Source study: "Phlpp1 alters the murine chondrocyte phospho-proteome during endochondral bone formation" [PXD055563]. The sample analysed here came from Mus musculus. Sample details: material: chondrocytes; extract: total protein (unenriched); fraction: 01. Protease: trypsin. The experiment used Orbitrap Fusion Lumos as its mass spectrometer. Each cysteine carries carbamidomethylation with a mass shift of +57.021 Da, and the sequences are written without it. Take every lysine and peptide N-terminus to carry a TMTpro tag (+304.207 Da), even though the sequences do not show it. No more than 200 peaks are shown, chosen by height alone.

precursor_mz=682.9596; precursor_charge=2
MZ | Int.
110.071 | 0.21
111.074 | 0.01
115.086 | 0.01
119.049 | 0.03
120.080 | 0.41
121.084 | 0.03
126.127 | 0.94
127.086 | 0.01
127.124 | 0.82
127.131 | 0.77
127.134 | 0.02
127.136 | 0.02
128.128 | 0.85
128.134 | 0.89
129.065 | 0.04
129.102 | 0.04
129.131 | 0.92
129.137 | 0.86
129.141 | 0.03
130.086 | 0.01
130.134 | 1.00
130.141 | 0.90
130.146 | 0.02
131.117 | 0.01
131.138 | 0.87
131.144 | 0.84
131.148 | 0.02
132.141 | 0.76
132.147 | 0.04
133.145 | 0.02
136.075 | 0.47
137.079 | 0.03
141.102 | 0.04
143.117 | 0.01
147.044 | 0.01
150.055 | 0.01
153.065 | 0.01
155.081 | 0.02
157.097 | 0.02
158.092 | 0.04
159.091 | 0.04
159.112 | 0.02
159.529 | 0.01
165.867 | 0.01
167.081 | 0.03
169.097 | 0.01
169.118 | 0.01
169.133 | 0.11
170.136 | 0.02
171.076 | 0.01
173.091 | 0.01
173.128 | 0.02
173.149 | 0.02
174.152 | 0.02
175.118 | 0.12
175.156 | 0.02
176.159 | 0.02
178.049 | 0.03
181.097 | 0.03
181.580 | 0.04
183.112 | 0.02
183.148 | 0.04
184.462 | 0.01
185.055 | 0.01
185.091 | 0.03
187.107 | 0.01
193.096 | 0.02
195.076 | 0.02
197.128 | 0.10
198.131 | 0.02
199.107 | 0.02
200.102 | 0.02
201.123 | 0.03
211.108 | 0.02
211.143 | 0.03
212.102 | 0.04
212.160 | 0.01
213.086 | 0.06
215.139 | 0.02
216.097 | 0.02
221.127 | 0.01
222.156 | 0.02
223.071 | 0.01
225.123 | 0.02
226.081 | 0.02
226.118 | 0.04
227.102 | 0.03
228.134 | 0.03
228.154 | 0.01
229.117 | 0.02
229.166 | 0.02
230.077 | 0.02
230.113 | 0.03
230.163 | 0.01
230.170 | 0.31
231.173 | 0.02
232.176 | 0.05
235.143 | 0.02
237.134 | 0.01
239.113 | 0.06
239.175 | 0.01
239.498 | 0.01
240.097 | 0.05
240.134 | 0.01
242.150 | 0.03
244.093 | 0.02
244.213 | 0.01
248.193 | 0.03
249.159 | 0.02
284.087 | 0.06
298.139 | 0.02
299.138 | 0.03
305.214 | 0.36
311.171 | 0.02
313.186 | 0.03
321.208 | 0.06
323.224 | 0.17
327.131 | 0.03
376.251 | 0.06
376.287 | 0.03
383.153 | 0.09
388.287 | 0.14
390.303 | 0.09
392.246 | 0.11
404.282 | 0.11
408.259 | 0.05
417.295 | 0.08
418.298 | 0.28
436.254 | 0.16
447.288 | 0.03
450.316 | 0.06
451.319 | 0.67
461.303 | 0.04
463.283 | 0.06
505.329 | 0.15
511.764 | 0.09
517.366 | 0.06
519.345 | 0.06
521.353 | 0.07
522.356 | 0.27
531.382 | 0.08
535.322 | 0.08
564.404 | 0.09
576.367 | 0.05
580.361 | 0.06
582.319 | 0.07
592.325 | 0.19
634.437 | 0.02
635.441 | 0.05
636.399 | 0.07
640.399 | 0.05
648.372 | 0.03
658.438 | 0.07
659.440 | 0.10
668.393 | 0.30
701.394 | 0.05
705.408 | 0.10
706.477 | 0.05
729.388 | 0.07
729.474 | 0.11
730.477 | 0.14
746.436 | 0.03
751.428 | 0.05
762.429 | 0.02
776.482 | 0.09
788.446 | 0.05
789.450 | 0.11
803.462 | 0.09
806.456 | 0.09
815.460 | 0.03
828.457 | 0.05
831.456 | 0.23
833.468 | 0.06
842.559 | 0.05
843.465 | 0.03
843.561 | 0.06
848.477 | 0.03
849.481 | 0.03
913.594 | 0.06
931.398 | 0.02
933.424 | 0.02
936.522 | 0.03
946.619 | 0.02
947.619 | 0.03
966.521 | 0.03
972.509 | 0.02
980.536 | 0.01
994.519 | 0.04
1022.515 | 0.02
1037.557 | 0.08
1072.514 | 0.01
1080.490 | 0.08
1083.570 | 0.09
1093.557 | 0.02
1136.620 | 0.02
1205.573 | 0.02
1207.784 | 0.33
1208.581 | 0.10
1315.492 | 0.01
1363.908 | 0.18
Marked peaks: y1 451.319, y2 522.356, y3 635.441, y4 706.477, y6 947.619, b1 418.298, b2 531.382, b3 659.440, b4 730.477, b5 843.561, y2-NH3 505.329, a1 390.303, intact tag 305.214, reporter ion 126.127, reporter ion 127.124, reporter ion 127.131, reporter ion 127.134, reporter ion 127.136, reporter ion 128.128, reporter ion 128.134, reporter ion 129.131, reporter ion 129.137, reporter ion 129.141, reporter ion 130.134, reporter ion 130.141, reporter ion 130.146, reporter ion 131.138, reporter ion 131.144, reporter ion 131.148, reporter ion 132.141, reporter ion 132.147, reporter ion 133.145
Plausible peptides:
1. LLQAIAK: 0.95
Mods: only the fixed ones; Chemical formula: C51[13C]14H115N11[15N]4O15; Explained intensity: 59%; Bonds covered: 6 of 6; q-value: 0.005; Observed mass: 1363.905 Da; Residues the ladder does not order: none
Probably co-isolated: SAELTFELPDNAK (3+), giving b2 463.283, b3 592.325, y3 636.399, b4 705.408, y4 751.428, b5 806.456, y5 848.477